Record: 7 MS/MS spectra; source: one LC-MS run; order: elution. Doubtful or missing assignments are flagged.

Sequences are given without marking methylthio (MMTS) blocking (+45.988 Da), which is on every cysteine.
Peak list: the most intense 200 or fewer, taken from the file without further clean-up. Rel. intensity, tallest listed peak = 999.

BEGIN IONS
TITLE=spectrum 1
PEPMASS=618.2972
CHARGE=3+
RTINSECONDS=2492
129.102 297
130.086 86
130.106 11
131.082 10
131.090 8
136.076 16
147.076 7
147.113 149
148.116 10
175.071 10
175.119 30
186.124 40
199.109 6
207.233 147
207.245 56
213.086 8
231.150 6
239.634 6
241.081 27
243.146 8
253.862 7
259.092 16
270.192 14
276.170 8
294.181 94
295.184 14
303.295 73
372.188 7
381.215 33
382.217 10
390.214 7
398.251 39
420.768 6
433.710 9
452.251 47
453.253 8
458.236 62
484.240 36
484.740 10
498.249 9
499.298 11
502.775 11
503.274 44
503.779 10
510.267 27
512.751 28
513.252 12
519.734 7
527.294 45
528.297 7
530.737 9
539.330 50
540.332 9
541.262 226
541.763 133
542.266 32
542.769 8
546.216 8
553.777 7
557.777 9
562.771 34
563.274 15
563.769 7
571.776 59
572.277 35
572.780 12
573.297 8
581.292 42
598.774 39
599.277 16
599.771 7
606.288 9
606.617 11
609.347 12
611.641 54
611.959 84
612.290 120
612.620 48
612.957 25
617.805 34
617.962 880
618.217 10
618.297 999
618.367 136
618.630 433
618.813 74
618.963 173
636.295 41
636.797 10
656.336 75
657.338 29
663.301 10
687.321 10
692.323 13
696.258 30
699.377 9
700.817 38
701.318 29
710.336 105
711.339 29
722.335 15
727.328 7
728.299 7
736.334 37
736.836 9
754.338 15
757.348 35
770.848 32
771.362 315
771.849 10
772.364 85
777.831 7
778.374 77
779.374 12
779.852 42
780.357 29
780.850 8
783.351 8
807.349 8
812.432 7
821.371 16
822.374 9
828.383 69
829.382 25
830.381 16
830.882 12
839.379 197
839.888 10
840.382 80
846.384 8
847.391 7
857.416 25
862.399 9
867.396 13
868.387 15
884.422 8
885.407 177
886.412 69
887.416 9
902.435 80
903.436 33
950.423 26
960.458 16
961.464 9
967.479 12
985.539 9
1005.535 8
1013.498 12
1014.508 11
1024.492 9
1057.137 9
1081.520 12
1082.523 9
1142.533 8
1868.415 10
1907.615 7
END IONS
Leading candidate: RLQEEDGGKEEEASFK as its M+1 isotope
Confidence in the match: high
Lower-ranked matches: none in contention
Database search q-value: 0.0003 | Order not fixed by the main ion series: R1-L2
Matched peaks:
| m/z | ion |
|---|---|
| 147.113 | y1 |
| 294.181 | y2 |
| 381.215 | y3 |
| 452.251 | y4 |
| 581.292 | y5 |
| 710.336 | y6 |
| 839.379 | y7 |
| 967.479 | y8 |
| 484.240 | y8^2 |
| 1024.492 | y9 |
| 512.751 | y9^2 |
| 1081.520 | y10 |
| 541.262 | y10^2 |
| 598.774 | y11^2 |
| 663.301 | y12^2 |
| 270.192 | b2 |
| 398.251 | b3 |
| 527.294 | b4 |
| 656.336 | b5 |
| 771.362 | b6 |
| 828.383 | b7 |
| 885.407 | b8 |
| 1013.498 | b9 |
| 571.776 | b10^2 |
| 636.295 | b11^2 |
| 700.817 | b12^2 |
| 736.334 | b13^2 |
| 779.852 | b14^2 |
| 129.102 | y1-H2O |
| 130.086 | y1-NH3 |
| 276.170 | y2-H2O |
| 692.323 | y6-H2O |
| 821.371 | y7-H2O |
| 510.267 | b4-NH3 |
| 754.338 | b6-NH3 |
| 867.396 | b8-H2O |
| 868.387 | b8-NH3 |
| 498.249 | b9-H2O^2 |
| 562.771 | b10-H2O^2 |
| 727.328 | b13-H2O^2 |
| 770.848 | b14-H2O^2 |
| 499.298 | a4 |
| 857.416 | a8 |
| 611.959 | parent-H2O^3 |
| 612.290 | parent-NH3^3 |
| 617.962 | parent^3 |
| 186.124 | int(GK) |
| 241.081 | int(EE-H2O) |
| 243.146 | int(GGK) |
| 259.092 | int(EE) |
| 372.188 | int(GGKE) |
| 130.106 | y1-H2O iso1 |
| 131.090 | y1-NH3 iso1 |
| 148.116 | y1 iso1 |
| 295.184 | y2 iso1 |
| 382.217 | y3 iso1 |
| 453.253 | y4 iso1 |
| 484.740 | y8^2 iso1 |
| 513.252 | y9^2 iso1 |
| 528.297 | b4 iso1 |
| 541.763 | y10^2 iso1 |
| 542.266 | y10^2 iso2 |
| 542.769 | y10^2 iso3 |
| 563.274 | b10-H2O^2 iso1 |
| 572.277 | b10^2 iso1 |
| 572.780 | b10^2 iso2 |
| 599.277 | y11^2 iso1 |
| 612.620 | parent-NH3^3 iso1 |
| 612.957 | parent-NH3^3 iso2 |
| 618.297 | parent^3 iso1 |
| 618.630 | parent^3 iso2 |
| 618.963 | parent^3 iso3 |
| 636.797 | b11^2 iso1 |
| 657.338 | b5 iso1 |
| 701.318 | b12^2 iso1 |
| 711.339 | y6 iso1 |
| 736.836 | b13^2 iso1 |
| 772.364 | b6 iso1 |
| 780.357 | b14^2 iso1 |
| 822.374 | y7-H2O iso1 |
| 829.382 | b7 iso1 |
| 830.381 | b7 iso2 |
| 840.382 | y7 iso1 |
| 886.412 | b8 iso1 |
| 887.416 | b8 iso2 |
| 1014.508 | b9 iso1 |
| 1082.523 | y10 iso1 |

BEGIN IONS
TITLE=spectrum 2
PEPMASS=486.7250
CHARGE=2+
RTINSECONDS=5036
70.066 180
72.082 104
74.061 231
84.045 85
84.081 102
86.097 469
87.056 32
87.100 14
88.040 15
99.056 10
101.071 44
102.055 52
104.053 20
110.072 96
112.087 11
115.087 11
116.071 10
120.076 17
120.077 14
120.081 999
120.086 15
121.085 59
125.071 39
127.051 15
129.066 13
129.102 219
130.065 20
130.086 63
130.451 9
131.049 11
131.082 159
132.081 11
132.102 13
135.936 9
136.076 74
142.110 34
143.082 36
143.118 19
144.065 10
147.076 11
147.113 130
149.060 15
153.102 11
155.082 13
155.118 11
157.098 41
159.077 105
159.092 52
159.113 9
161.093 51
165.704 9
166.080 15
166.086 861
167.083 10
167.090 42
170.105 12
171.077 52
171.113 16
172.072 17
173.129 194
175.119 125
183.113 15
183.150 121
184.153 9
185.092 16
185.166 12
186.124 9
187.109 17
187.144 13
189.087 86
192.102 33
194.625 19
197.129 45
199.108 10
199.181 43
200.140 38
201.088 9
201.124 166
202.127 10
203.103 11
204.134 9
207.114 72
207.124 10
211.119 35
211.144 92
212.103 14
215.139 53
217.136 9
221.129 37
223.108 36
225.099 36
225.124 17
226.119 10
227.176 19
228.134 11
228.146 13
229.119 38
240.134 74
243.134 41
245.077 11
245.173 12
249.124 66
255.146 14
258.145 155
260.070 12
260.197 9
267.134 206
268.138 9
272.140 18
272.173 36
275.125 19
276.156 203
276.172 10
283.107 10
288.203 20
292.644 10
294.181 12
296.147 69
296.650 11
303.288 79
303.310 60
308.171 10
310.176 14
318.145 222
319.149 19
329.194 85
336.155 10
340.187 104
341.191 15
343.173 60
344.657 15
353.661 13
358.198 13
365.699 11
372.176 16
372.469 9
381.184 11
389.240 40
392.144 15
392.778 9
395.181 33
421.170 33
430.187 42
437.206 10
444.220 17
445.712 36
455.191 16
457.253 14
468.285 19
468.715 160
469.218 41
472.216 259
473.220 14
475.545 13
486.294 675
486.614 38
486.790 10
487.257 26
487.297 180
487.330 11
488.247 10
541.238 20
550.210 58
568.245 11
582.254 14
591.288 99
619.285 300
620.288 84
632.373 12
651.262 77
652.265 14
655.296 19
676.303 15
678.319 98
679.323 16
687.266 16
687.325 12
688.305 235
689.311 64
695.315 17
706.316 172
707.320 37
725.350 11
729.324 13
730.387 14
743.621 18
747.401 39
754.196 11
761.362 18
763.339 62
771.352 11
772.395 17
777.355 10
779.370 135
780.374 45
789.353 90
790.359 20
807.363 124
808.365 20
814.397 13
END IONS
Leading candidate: ARDEFSTF
Confidence in the match: high
Lower-ranked matches: none in contention
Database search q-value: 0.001 | Protein match: Calcium homeostasis endoplasmic reticulum protein (Cherp, Q8CGZ0) | Order not fixed by the main ion series: A1-R2
Matched peaks:
| m/z | ion |
|---|---|
| 166.086 | y1 |
| 267.134 | y2 |
| 228.146 | b2 |
| 343.173 | b3 |
| 472.216 | b4 |
| 619.285 | b5 |
| 706.316 | b6 |
| 353.661 | b6^2 |
| 807.363 | b7 |
| 249.124 | y2-H2O |
| 336.155 | y3-H2O |
| 211.119 | b2-NH3 |
| 455.191 | b4-NH3 |
| 688.305 | b6-H2O |
| 344.657 | b6-H2O^2 |
| 789.353 | b7-H2O |
| 395.181 | b7-H2O^2 |
| 444.220 | a4 |
| 591.288 | a5 |
| 678.319 | a6 |
| 779.370 | a7 |
| 392.144 | int(DEF) |
| 74.061 | imm T |
| 84.045 | imm E-H2O |
| 88.040 | imm D |
| 102.055 | imm E |
| 112.087 | imm R-NH3 |
| 120.081 | imm F |
| 121.085 | imm F iso1 |
| 167.090 | y1 iso1 |
| 268.138 | y2 iso1 |
| 473.220 | b4 iso1 |
| 620.288 | b5 iso1 |
| 679.323 | a6 iso1 |
| 689.311 | b6-H2O iso1 |
| 707.320 | b6 iso1 |
| 780.374 | a7 iso1 |
| 790.359 | b7-H2O iso1 |
| 808.365 | b7 iso1 |

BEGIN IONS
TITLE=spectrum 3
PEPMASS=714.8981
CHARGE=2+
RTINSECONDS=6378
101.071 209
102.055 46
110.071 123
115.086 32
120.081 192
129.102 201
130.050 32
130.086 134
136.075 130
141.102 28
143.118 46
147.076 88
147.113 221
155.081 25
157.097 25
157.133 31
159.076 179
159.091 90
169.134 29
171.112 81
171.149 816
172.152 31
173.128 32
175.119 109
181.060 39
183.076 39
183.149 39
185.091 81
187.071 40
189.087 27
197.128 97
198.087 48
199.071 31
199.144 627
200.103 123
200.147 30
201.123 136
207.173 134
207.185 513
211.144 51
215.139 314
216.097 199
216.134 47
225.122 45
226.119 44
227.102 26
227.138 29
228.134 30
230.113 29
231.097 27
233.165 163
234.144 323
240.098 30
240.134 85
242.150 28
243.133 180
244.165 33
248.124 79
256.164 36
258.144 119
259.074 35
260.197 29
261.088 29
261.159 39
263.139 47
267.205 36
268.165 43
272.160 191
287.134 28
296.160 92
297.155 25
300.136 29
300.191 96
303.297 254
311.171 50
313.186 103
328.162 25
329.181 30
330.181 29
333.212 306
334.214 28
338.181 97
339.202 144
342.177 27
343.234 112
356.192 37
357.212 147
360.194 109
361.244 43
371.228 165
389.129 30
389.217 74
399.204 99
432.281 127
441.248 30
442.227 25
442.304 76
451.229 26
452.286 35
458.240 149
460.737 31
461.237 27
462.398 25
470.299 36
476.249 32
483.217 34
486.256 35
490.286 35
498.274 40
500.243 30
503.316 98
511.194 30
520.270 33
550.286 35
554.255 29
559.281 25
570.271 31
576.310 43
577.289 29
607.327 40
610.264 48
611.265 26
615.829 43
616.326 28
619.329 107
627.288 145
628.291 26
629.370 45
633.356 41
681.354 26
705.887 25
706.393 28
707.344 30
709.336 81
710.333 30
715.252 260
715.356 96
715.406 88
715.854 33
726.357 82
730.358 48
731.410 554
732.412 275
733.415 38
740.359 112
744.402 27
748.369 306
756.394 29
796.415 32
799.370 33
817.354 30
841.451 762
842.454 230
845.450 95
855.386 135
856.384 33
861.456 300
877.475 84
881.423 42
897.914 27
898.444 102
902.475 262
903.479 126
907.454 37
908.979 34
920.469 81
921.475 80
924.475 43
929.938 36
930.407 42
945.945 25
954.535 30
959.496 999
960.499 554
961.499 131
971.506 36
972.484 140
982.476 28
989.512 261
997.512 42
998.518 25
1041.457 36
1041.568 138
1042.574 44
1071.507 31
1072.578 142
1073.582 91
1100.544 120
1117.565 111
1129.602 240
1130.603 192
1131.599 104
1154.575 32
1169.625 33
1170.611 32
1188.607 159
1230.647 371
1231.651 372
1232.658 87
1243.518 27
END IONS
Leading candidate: VVTGLGGNPMAVVSK
Confidence in the match: high
Lower-ranked matches: none in contention
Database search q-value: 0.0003 | Protein match: Lysine-specific histone demethylase 1A (Kdm1a, Q6ZQ88) | Order not fixed by the main ion series: P9-M10
Matched peaks:
| m/z | ion |
|---|---|
| 147.113 | y1 |
| 234.144 | y2 |
| 333.212 | y3 |
| 432.281 | y4 |
| 503.316 | y5 |
| 731.410 | y7 |
| 845.450 | y8 |
| 902.475 | y9 |
| 959.496 | y10 |
| 1072.578 | y11 |
| 1129.602 | y12 |
| 1230.647 | y13 |
| 615.829 | y13^2 |
| 199.144 | b2 |
| 300.191 | b3 |
| 357.212 | b4 |
| 470.299 | b5 |
| 997.512 | b11 |
| 129.102 | y1-H2O |
| 130.086 | y1-NH3 |
| 216.134 | y2-H2O |
| 339.202 | b4-H2O |
| 452.286 | b5-H2O |
| 681.354 | b8-NH3 |
| 171.149 | a2 |
| 442.304 | a5 |
| 705.887 | parent-H2O^2 |
| 228.134 | int(GLG) |
| 240.134 | int(VTG-H2O) |
| 258.144 | int(VTG) |
| 272.160 | int(TGL) |
| 300.136 | int(PMA) |
| 329.181 | int(TGLG) |
| 342.177 | int(LGGN) |
| 371.228 | int(VTGL) |
| 399.204 | int(PMAV) |
| 498.274 | int(PMAVV) |
| 172.152 | a2 iso1 |
| 200.147 | b2 iso1 |
| 334.214 | y3 iso1 |
| 616.326 | y13^2 iso1 |
| 706.393 | parent-H2O^2 iso1 |
| 732.412 | y7 iso1 |
| 733.415 | y7 iso2 |
| 903.479 | y9 iso1 |
| 960.499 | y10 iso1 |
| 961.499 | y10 iso2 |
| 998.518 | b11 iso1 |
| 1073.582 | y11 iso1 |
| 1130.603 | y12 iso1 |
| 1131.599 | y12 iso2 |
| 1231.651 | y13 iso1 |
| 1232.658 | y13 iso2 |

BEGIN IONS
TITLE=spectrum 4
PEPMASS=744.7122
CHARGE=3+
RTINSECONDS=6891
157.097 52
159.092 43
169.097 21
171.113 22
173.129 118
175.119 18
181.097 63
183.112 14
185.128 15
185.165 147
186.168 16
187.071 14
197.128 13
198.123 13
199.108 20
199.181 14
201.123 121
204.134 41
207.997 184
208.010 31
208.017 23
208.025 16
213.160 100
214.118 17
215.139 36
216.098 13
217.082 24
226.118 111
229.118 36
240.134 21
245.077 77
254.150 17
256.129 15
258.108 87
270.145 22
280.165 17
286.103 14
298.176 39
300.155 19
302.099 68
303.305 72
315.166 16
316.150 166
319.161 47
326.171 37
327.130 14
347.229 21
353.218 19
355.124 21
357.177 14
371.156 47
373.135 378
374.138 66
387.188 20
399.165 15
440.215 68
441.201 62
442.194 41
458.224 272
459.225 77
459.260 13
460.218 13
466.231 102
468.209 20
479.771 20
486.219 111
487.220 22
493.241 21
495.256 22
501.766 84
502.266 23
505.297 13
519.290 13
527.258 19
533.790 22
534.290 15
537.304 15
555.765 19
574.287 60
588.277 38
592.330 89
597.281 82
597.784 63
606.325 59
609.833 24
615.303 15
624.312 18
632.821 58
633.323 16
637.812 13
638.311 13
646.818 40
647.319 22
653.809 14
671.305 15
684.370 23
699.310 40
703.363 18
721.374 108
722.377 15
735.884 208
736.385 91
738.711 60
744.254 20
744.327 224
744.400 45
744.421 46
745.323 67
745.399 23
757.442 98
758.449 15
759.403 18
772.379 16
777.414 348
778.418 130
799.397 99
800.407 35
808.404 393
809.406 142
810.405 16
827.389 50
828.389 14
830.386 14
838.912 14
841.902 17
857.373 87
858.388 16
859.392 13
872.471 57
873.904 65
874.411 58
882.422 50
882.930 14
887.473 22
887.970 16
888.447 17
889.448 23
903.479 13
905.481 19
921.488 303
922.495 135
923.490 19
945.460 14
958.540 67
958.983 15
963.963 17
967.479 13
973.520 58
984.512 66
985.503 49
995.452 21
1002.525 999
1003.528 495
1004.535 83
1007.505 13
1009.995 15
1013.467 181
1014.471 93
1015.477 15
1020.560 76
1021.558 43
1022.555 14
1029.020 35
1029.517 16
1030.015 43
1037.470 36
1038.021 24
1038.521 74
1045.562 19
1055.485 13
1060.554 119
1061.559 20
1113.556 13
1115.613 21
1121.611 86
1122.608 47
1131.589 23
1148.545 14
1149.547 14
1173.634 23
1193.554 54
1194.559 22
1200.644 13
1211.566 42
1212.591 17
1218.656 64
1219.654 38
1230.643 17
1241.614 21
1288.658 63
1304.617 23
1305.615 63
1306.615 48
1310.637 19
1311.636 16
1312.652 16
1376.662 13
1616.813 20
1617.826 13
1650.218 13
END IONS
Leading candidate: GVGTGDKPDWPTVLSESSATVK as its M+1 isotope
Confidence in the match: high
Lower-ranked matches: none in contention
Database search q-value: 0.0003 | Protein match: Spindlin interactor and repressor of chromatin-binding protein (Spindoc, Q05AH6) | Order not fixed by the main ion series: G1-V2, G5-K7, P8-D9, S18-A19, T20-K22
Matched peaks:
| m/z | ion |
|---|---|
| 347.229 | y3 |
| 505.297 | y5 |
| 592.330 | y6 |
| 721.374 | y7 |
| 808.404 | y8 |
| 921.488 | y9 |
| 1020.560 | y10 |
| 1121.611 | y11 |
| 1218.656 | y12 |
| 609.833 | y12^2 |
| 1616.813 | y15 |
| 958.983 | y18^2 |
| 1038.021 | y20^2 |
| 157.097 | b2 |
| 214.118 | b3 |
| 315.166 | b4 |
| 615.303 | b7 |
| 827.389 | b9 |
| 1013.467 | b10 |
| 555.765 | b11^2 |
| 1211.566 | b12 |
| 1310.637 | b13 |
| 201.123 | y4-NH3^2 |
| 703.363 | y7-H2O |
| 903.479 | y9-H2O |
| 1200.644 | y12-H2O |
| 1029.020 | y20-H2O^2 |
| 995.452 | b10-H2O |
| 1193.554 | b12-H2O |
| 597.281 | b12-H2O^2 |
| 646.818 | b13-H2O^2 |
| 799.397 | a9 |
| 216.098 | int(GTG) |
| 280.165 | int(PTV-H2O) |
| 298.176 | int(PTV) |
| 399.165 | int(PDW) |
| 527.258 | int(KPDW) |
| 159.092 | imm W |
| 597.784 | b12-H2O^2 iso1 |
| 647.319 | b13-H2O^2 iso1 |
| 722.377 | y7 iso1 |
| 800.407 | a9 iso1 |
| 809.406 | y8 iso1 |
| 810.405 | y8 iso2 |
| 828.389 | b9 iso1 |
| 922.495 | y9 iso1 |
| 1014.471 | b10 iso1 |
| 1015.477 | b10 iso2 |
| 1021.558 | y10 iso1 |
| 1022.555 | y10 iso2 |
| 1029.517 | y20-H2O^2 iso1 |
| 1038.521 | y20^2 iso1 |
| 1122.608 | y11 iso1 |
| 1194.559 | b12-H2O iso1 |
| 1219.654 | y12 iso1 |
| 1311.636 | b13 iso1 |
| 1617.826 | y15 iso1 |

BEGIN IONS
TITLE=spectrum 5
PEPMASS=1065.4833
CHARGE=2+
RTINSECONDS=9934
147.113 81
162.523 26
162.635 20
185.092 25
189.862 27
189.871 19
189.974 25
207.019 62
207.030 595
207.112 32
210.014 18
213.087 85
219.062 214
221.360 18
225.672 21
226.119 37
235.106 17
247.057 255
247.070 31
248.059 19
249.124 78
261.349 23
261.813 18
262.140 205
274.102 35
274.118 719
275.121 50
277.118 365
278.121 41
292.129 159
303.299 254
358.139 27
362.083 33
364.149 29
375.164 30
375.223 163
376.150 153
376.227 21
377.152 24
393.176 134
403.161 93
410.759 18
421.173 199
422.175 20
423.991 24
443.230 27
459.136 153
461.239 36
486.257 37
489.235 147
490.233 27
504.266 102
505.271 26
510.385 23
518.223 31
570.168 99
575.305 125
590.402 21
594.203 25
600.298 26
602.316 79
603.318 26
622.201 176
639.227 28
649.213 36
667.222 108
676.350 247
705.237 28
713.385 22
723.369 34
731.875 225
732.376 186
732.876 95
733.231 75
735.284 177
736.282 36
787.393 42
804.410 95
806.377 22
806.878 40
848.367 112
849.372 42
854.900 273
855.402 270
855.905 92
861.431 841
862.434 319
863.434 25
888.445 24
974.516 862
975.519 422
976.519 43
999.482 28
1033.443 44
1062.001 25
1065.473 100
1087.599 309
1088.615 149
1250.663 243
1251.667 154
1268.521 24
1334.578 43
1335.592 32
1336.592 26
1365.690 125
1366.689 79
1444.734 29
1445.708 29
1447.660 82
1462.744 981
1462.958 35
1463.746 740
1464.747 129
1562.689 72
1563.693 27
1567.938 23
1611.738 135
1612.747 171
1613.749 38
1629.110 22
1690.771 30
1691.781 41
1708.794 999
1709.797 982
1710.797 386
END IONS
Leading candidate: GSFEPCPDYILGQTAEIDK as its M+1 isotope
Confidence in the match: high
Lower-ranked matches: none in contention
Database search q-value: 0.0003 | Protein match: Leucine-rich repeat flightless-interacting protein 1 (Lrrfip1, Q3UZ39) | Order not fixed by the main ion series: G1-F3
Matched peaks:
| m/z | ion |
|---|---|
| 147.113 | y1 |
| 262.140 | y2 |
| 375.223 | y3 |
| 504.266 | y4 |
| 575.305 | y5 |
| 676.350 | y6 |
| 804.410 | y7 |
| 861.431 | y8 |
| 974.516 | y9 |
| 1087.599 | y10 |
| 1250.663 | y11 |
| 1365.690 | y12 |
| 1462.744 | y13 |
| 731.875 | y13^2 |
| 1611.738 | y14 |
| 806.377 | y14^2 |
| 1708.794 | y15 |
| 854.900 | y15^2 |
| 292.129 | b3 |
| 421.173 | b4 |
| 518.223 | b5 |
| 667.222 | b6 |
| 486.257 | y4-H2O |
| 1444.734 | y13-H2O |
| 1445.708 | y13-NH3 |
| 1690.771 | y15-H2O |
| 1691.781 | y15-NH3 |
| 274.118 | b3-H2O |
| 403.161 | b4-H2O |
| 649.213 | b6-H2O |
| 393.176 | a4 |
| 490.233 | a5 |
| 639.227 | a6 |
| 185.092 | int(PD-CO) |
| 207.112 | int(SF-CO) |
| 213.087 | int(PD) |
| 219.062 | int(PC-CO) |
| 235.106 | int(SF) |
| 247.057 | int(PC) |
| 249.124 | int(FE-CO) |
| 277.118 | int(FE) |
| 362.083 | int(CPD) |
| 364.149 | int(SFE) |
| 376.150 | int(PDY) |
| 459.136 | int(PCPD) |
| 489.235 | int(PDYI) |
| 602.316 | int(PDYIL) |
| 622.201 | int(PCPDY) |
| 735.284 | int(PCPDYI) |
| 248.059 | int(PC) iso1 |
| 275.121 | b3-H2O iso1 |
| 278.121 | int(FE) iso1 |
| 376.227 | y3 iso1 |
| 377.152 | int(PDY) iso1 |
| 422.175 | b4 iso1 |
| 505.271 | y4 iso1 |
| 603.318 | int(PDYIL) iso1 |
| 732.376 | y13^2 iso1 |
| 732.876 | y13^2 iso2 |
| 736.282 | int(PCPDYI) iso1 |
| 806.878 | y14^2 iso1 |
| 855.402 | y15^2 iso1 |
| 855.905 | y15^2 iso2 |
| 862.434 | y8 iso1 |
| 863.434 | y8 iso2 |
| 975.519 | y9 iso1 |
| 976.519 | y9 iso2 |
| 1251.667 | y11 iso1 |
| 1366.689 | y12 iso1 |
| 1463.746 | y13 iso1 |
| 1464.747 | y13 iso2 |
| 1612.747 | y14 iso1 |
| 1613.749 | y14 iso2 |
| 1709.797 | y15 iso1 |
| 1710.797 | y15 iso2 |

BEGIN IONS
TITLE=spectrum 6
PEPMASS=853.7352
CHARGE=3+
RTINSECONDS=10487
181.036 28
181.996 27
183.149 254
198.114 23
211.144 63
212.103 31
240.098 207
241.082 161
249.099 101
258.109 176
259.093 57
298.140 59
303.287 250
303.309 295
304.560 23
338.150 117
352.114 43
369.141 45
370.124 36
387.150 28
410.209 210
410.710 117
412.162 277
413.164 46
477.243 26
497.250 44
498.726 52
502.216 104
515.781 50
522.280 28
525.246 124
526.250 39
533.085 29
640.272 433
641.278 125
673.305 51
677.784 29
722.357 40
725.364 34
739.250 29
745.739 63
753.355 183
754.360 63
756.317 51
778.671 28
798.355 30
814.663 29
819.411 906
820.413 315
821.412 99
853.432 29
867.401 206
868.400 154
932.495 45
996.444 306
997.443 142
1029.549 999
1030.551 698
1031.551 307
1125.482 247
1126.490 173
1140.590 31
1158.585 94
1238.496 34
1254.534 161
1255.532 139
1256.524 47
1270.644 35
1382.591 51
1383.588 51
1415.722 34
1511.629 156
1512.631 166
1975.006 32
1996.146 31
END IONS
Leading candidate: Q[Deamidated]HYIDLNEEEQEPLPAELCLK as its M+1 isotope
Confidence in the match: medium
Lower-ranked matches: QHYIDLN[Deamidated]EEEQEPLPAELCLK as its M+1 isotope, very low
Protein match: Probable helicase senataxin (Setx, A2AKX3)
Matched peaks (top candidate):
| m/z | ion |
|---|---|
| 522.280 | y4 |
| 722.357 | y6 |
| 819.411 | y7 |
| 410.209 | y7^2 |
| 932.495 | y8 |
| 1029.549 | y9 |
| 1158.585 | y10 |
| 1140.590 | y10-H2O |
| 249.099 | b2-H2O |
| 412.162 | b3-H2O |
| 525.246 | b4-H2O |
| 640.272 | b5-H2O |
| 753.355 | b6-H2O |
| 867.401 | b7-H2O |
| 996.444 | b8-H2O |
| 498.726 | b8-H2O^2 |
| 1125.482 | b9-H2O |
| 1254.534 | b10-H2O |
| 1382.591 | b11-H2O |
| 1511.629 | b12-H2O |
| 756.317 | b12-H2O^2 |
| 183.149 | int(PL-CO) |
| 211.144 | int(PL) |
| 240.098 | int(EQ-H2O) |
| 241.082 | int(EE-H2O) |
| 258.109 | int(EQ) |
| 259.093 | int(EE) |
| 298.140 | int(PAE) |
| 369.141 | int(EEQ-H2O) |
| 387.150 | int(EEQ) |
| 673.305 | int(PAELCL) |
| 410.710 | y7^2 iso1 |
| 413.164 | b3-H2O iso1 |
| 526.250 | b4-H2O iso1 |
| 641.278 | b5-H2O iso1 |
| 754.360 | b6-H2O iso1 |
| 820.413 | y7 iso1 |
| 821.412 | y7 iso2 |
| 868.400 | b7-H2O iso1 |
| 997.443 | b8-H2O iso1 |
| 1030.551 | y9 iso1 |
| 1031.551 | y9 iso2 |
| 1126.490 | b9-H2O iso1 |
| 1255.532 | b10-H2O iso1 |
| 1383.588 | b11-H2O iso1 |
| 1512.631 | b12-H2O iso1 |

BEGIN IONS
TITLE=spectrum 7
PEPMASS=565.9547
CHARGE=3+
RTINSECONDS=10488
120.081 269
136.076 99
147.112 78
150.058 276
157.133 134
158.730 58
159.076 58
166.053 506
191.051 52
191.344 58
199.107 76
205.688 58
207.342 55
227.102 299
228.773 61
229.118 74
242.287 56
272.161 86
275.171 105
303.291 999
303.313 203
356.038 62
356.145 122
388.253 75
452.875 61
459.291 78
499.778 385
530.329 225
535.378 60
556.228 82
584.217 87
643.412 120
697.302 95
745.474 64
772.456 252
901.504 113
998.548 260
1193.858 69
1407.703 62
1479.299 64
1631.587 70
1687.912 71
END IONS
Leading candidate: TGLCYLPEELAALQK as its M+1 isotope
Confidence in the match: high
Lower-ranked matches: none in contention
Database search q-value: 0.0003 | Protein match: Protein flightless-1 homolog (Flii, Q9JJ28) | Order not fixed by the main ion series: T1-G2, C4-Y5
Matched peaks:
| m/z | ion |
|---|---|
| 147.112 | y1 |
| 275.171 | y2 |
| 388.253 | y3 |
| 459.291 | y4 |
| 530.329 | y5 |
| 643.412 | y6 |
| 772.456 | y7 |
| 901.504 | y8 |
| 998.548 | y9 |
| 499.778 | y9^2 |
| 159.076 | b2 |
| 272.161 | b3 |
| 584.217 | b5 |
| 697.302 | b6 |
| 556.228 | a5 |
| 356.145 | int(PEE) |
| 136.076 | imm Y |

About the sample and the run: Species: Mus musculus. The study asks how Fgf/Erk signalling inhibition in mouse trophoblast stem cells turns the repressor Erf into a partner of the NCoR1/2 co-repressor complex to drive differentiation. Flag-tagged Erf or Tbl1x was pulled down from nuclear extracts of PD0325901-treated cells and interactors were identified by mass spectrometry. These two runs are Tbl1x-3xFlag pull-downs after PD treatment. Conditions of this sample: strain: TSGFP trophoblast stem cell line; material: trophoblast stem cells; genotype: Tbl1x-3xFlag overexpression; treatment: PD0325901; dose: 3 µM; extract: anti-FLAG co-immunoprecipitation of nuclear extract, on-bead digest; method: Q Exactive HF. Proteins were proteolysed with trypsin. Note that fragmentation was by HCD.